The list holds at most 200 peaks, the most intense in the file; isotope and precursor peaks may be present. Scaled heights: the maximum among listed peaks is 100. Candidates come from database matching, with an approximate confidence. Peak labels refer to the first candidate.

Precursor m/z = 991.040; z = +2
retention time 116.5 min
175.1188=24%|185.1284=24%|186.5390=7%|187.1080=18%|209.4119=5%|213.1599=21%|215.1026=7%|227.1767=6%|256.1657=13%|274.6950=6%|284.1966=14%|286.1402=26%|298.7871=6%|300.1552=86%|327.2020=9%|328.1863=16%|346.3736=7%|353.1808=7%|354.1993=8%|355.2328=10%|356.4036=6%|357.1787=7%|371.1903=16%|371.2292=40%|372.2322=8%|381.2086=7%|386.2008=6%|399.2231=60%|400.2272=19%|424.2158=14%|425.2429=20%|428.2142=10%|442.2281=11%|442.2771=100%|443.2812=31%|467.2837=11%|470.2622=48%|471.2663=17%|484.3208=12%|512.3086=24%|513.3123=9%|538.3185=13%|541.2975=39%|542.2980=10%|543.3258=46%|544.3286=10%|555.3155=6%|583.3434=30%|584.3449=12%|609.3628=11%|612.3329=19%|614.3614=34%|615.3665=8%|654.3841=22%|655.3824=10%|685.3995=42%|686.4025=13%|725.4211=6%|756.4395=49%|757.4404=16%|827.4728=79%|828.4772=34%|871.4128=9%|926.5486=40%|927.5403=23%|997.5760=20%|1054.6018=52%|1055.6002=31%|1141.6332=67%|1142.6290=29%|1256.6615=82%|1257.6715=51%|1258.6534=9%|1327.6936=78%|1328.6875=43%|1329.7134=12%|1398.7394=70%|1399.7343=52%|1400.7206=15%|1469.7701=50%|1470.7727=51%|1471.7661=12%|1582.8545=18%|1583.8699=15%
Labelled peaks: 175.1188 y1 +R, 442.2771 y4 +PAV, 543.3258 y5 +T, 614.3614 y6 +A, 685.3995 y7 +A, 756.4395 y8 +A, 827.4728 y9 +A, 926.5486 y10 +V, 997.5760 y11 +A, 1054.6018 y12 +G, 1141.6332 y13 +S, 1256.6615 y14 +D, 1327.6936 y15 +A, 1398.7394 y16 +A, 1469.7701 y17 +A, 1582.8545 y18 +L, 185.1284 b2 +LA, 300.1552 b3 +D, 399.2231 b4 +V, 512.3086 b5 +L, 583.3434 b6 +A, 654.3841 b7 +A, 725.4211 b8 +A, 381.2086 b4-18, 371.2292 a4, 187.1080 int. DV-28, 213.1599 int. VL, 215.1026 int. DV, 256.1657 int. LAA, 284.1966 int. VLA, 286.1402 int. ADV, 327.2020 int. LAAA, 328.1863 int. DVL, 355.2328 int. VLAA, 372.2322 a4 M+1, 400.2272 b4 M+1, 443.2812 y4 M+1, 513.3123 b5 M+1, 544.3286 y5 M+1, 584.3449 b6 M+1, 615.3665 y6 M+1, 655.3824 b7 M+1, 686.4025 y7 M+1, 757.4404 y8 M+1, 828.4772 y9 M+1, 1055.6002 y12 M+1, 1142.6290 y13 M+1, 1257.6715 y14 M+1, 1328.6875 y15 M+1, 1399.7343 y16 M+1, 1470.7727 y17 M+1, 1471.7661 y17 M+2, 1583.8699 y18 M+1
Sequence: LADVLAAADSGAVAAAATPAVR (99%)
Molecular formula: C85H145N25O29 | Explained intensity: 82% | Cleavages seen: 18 of 21 | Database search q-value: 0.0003 | Protein match: Uncharacterized protein (CHLRE_14g615450v5, A0A2K3CXJ4) | Organism: Chlamydomonas reinhardtii

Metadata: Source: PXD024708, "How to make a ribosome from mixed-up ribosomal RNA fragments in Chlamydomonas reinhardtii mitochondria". The sample material stems from Chlamydomonas reinhardtii. Proteins were cut into peptides with trypsin. The mass spectrometer was Q Exactive.